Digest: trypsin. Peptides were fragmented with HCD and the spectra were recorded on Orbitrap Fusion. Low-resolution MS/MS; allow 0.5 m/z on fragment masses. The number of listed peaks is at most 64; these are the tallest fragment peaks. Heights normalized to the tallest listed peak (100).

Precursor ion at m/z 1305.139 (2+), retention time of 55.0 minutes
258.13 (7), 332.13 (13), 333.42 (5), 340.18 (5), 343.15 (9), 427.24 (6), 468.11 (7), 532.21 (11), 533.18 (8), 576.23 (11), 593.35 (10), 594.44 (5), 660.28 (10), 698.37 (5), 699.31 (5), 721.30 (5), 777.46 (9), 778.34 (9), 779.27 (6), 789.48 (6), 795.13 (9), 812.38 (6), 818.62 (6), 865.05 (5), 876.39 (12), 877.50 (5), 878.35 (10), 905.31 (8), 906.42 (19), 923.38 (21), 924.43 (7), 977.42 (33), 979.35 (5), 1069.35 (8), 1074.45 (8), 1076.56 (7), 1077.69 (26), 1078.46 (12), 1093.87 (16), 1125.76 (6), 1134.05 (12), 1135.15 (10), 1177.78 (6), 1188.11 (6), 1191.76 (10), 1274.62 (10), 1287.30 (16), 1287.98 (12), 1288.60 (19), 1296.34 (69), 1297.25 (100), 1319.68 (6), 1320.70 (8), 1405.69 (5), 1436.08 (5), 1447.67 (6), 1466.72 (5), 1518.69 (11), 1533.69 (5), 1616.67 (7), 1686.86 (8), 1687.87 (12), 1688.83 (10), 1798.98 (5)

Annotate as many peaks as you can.
y2-NH3 = 258.13 | y3 = 332.13 | b3 = 343.15 | y4-H2O = 427.24 | y5 = 532.21 | b5-NH3 = 576.23 | b5 = 593.35 | b5 isotope = 594.44 | y6 = 660.28 | b7-NH3 = 778.34 | y7 = 789.48 | b7 or y15^2 = 795.13 | y8 = 876.39 | y8 isotope = 877.50 | b8-H2O = 905.31 | b8-NH3 = 906.42 | b8 = 923.38 | b8 isotope = 924.43 | y9 = 977.42 | b10-NH3 = 1074.45 | y10 = 1076.56 | y20^2 = 1077.69 | y21^2 = 1134.05 | y22^2 = 1191.76 | prec-H2O^2 = 1296.34 | y13 = 1447.67 | y14 = 1518.69 | b14 = 1533.69 | y16 = 1686.86

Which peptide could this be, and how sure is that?
QVDLHSDQPAAEELVTSEQSLGQK
Match confidence: very high